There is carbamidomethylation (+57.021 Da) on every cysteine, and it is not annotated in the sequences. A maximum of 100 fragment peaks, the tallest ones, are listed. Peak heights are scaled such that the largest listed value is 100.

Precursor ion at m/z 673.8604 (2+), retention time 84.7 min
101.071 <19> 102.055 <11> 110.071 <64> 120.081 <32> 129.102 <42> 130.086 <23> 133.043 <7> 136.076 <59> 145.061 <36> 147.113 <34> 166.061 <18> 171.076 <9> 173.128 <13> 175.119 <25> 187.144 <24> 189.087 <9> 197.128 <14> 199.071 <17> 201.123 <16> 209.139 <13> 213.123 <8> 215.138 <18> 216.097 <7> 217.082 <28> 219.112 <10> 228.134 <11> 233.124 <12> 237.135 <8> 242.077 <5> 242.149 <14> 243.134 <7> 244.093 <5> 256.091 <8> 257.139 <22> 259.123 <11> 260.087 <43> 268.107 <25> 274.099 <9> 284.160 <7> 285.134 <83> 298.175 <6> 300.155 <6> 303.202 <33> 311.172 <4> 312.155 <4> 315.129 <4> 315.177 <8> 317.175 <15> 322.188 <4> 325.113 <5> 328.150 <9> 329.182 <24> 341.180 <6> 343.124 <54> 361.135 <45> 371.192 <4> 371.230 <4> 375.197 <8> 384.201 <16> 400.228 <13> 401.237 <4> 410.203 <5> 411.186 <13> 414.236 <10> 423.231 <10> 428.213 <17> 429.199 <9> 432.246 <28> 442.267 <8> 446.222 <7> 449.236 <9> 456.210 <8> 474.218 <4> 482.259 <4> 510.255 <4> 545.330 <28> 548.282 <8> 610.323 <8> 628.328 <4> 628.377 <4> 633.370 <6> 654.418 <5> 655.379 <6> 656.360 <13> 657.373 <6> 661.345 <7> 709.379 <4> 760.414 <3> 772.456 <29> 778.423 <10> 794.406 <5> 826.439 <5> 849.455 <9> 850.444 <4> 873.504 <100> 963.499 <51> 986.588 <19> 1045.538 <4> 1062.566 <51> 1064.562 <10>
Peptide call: SGDTITVQLEGVK - very strong, 99%
PTMs: none
Theoretical neutral mass: 1345.7089 Da
Mass error: -2.0 ppm
Explained intensity: 40%
Backbone bonds with an ion: 9 of 12
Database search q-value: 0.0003
Organism: Schistosoma mansoni
Measured neutral mass: 1345.706 Da
Annotation:
873.504	y8
343.124	b4-H2O
361.135	b4
260.087	b3
129.102	y1-H2O
145.061	b2
147.113	y1
303.202	y3
772.456	y7
432.246	y4
545.330	y5
329.182	internal-TVQ
130.086	y1-NH3
101.071	immonium Q
986.588	y9
428.213	internal-QLEG
656.360	y6-NH3
102.055	immonium E
414.236	y4-H2O
456.210	b5-H2O
442.267	internal-ITVQ
446.222	a5
300.155	internal-LEG
655.379	y6-H2O
242.077	b3-H2O
474.218	b5
311.172	internal-TVQ-H2O
371.192	internal-QLE

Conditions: Organism of origin: Schistosoma mansoni. The study maps the proteins of the esophagus and gut of adult Schistosoma mansoni to find vaccine candidates targeted by protective immunity. Dissected esophageal fragments and male heads were compared by shotgun proteomics with the posterior third of the male body, used as a reference proteome for relative quantification. Sample details: material: male head; time: adult, 45 days after mouse infection; sex: male. The digest was prepared with trypsin.